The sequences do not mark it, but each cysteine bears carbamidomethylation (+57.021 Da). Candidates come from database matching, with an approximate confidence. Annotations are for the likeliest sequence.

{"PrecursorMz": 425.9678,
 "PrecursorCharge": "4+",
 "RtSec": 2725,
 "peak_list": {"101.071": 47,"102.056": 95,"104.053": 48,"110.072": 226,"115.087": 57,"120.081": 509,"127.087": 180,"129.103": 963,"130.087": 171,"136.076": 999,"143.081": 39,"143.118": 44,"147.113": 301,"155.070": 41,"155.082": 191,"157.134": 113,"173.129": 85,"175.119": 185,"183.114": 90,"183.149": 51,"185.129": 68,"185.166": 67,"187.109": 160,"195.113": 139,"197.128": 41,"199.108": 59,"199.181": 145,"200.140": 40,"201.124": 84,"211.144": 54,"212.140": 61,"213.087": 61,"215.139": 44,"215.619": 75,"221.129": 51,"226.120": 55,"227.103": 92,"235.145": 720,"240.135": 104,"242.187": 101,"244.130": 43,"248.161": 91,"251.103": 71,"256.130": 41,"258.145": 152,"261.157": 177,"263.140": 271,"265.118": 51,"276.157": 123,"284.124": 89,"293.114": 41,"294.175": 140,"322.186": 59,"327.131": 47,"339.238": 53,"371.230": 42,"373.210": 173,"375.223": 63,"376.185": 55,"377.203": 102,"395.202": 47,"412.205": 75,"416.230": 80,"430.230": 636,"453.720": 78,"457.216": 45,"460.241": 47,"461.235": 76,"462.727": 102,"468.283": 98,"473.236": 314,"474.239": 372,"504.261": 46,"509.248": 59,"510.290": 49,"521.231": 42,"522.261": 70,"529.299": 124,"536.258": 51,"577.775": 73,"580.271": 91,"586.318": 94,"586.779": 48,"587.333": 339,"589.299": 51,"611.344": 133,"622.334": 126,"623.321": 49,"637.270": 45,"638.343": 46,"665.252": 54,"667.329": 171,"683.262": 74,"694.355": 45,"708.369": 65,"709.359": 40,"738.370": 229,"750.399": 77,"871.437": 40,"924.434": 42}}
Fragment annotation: 147.113 -> y1, 276.157 -> y2, 373.210 -> y3, 187.109 -> y3 2+, 430.230 -> y4, 215.619 -> y4 2+, 529.299 -> y5, 504.261 -> y9 2+, 242.187 -> b2, 371.230 -> b3, 694.355 -> b6, 412.205 -> b7 2+, 462.727 -> b8 2+, 536.258 -> b9 2+, 586.779 -> b10 2+, 129.103 -> y1-H2O, 130.087 -> y1-NH3, 258.145 -> y2-H2O, 453.720 -> b8-H2O 2+, 577.775 -> b10-H2O 2+, 284.124 -> GPE internal, 102.056 -> Imm-E, 110.072 -> Imm-H, 120.081 -> Imm-F
Candidates: {"LKEEGHETFTVGPEK": "99%"}
Formula: C75H117N19O26; Backbone bonds with an ion: 11 of 14; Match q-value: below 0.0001; Source protein: DJ-1/PfpI domain-containing protein (DPMN_092303, A0A9D4R014); Position in protein: 26-40; Neutral mass: 1699.842 Da

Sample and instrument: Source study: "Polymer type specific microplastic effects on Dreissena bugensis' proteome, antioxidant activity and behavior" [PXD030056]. Species sampled: Dreissena rostriformis bugensis. Recorded for this sample: material: digestive gland. The proteins underwent trypsin digestion. Acquired on Q Exactive HF-X.